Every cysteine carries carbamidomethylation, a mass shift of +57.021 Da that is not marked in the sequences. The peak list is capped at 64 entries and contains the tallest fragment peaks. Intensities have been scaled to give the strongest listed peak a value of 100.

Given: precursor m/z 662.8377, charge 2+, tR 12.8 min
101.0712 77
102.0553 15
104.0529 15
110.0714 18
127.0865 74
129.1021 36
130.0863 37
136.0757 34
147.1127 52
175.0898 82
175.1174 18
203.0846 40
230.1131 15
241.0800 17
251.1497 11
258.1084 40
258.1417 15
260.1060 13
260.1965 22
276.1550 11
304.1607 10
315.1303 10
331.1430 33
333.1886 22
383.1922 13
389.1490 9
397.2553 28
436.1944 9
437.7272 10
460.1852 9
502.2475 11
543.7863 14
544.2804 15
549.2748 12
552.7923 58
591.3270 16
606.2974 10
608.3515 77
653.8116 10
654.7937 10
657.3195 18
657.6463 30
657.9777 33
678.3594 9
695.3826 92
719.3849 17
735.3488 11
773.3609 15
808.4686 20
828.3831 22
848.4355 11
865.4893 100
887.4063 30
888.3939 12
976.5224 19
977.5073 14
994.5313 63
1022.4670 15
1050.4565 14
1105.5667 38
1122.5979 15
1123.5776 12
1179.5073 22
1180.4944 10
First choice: AMQEGLSPNHLK
Posterior probability: 99%
Modified residues: none
Theoretical neutral mass: 1323.6605 Da
Cleavages seen: 9 of 11
Source protein: Prospero homeobox protein 1 (PROX1, Q92786)
Residues: 575-586
Taxon: Homo sapiens
Neutral mass: 1323.661 Da
Interpreted peaks: 865.49 (y8), 695.38 (y6), 175.09 (a2), 608.35 (y5), 101.07 (imm. Q), 994.53 (y9), 552.79 (y10-18^2+), 147.11 (y1), 258.11 (internal-QE), 203.08 (b2), 1105.57 (y10-17), 130.09 (y1-17), 129.10 (y1-18), 331.14 (b3), 397.26 (y3), 260.20 (y2), 808.47 (y7), 976.52 (y9-18), 110.07 (imm. H), 591.33 (y5-17), 1122.60 (y10), 230.11 (internal-QE-28), 104.05 (imm. M), 102.06 (imm. E), 977.51 (y9-17), 260.11 (internal-MQ), 251.15 (internal-HL), 315.13 (internal-QEG), 389.15 (internal-MQE), 436.19 (internal-SPNH), 678.36 (y6-17), 460.19 (b4)

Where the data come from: The sample comes from Homo sapiens. Conditions of this sample: method: Q Exactive, LC-MS/MS. Fragmentation was carried out by HCD.